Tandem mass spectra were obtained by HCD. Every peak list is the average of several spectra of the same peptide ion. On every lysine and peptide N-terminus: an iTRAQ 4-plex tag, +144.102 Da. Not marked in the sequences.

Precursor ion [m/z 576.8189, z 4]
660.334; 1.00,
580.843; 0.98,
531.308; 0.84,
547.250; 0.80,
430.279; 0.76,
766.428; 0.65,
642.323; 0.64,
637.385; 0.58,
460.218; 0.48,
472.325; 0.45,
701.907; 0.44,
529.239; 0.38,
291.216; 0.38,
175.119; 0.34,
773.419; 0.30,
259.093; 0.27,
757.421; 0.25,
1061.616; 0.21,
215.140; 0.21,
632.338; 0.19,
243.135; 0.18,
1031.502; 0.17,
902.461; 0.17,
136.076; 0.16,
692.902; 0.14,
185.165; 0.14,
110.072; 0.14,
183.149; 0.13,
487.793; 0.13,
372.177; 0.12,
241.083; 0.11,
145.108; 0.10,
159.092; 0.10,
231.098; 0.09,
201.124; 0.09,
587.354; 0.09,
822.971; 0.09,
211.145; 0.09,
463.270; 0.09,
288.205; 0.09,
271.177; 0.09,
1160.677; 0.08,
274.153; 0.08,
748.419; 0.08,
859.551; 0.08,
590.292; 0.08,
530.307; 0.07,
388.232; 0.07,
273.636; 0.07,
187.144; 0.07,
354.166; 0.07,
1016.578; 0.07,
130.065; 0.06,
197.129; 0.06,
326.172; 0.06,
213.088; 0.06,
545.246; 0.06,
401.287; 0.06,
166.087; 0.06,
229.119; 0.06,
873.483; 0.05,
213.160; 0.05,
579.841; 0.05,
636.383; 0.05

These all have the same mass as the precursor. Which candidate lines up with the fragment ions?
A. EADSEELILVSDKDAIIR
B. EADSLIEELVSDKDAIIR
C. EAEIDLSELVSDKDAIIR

The answer is EADSLIEELVSDKDAIIR, option B.

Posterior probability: 99%
Peaks accounted for:
- cleaved tag, 145.11
- y1, 175.12
- LV-28 internal, 185.17
- SL internal, 201.12
- LV internal, 213.16
- IE-28 internal, 215.14
- EE-28 internal, 231.10
- EE-18 internal, 241.08
- IE internal, 243.14
- EE internal, 259.09
- y2-17, 271.18
- b1, 274.15
- y2, 288.21
- IEE-18 internal, 354.17
- IEE internal, 372.18
- DK internal, 388.23
- y3, 401.29
- y6(2+), 430.28
- b3, 460.22
- y4, 472.33
- y7(2+), 487.79
- b4-18, 529.24
- y8(2+), 531.31
- b4, 547.25
- y9(2+), 580.84
- y5, 587.35
- SDKD internal, 590.29
- a5, 632.34
- y10(2+), 637.39
- b5-18, 642.32
- b5, 660.33
- y11-18(2+), 692.90
- y11(2+), 701.91
- y12-18(2+), 757.42
- y12(2+), 766.43
- b6, 773.42
- y13(2+), 822.97
- y6, 859.55
- b7, 902.46
- b8, 1031.50
- y8, 1061.62
- y9, 1160.68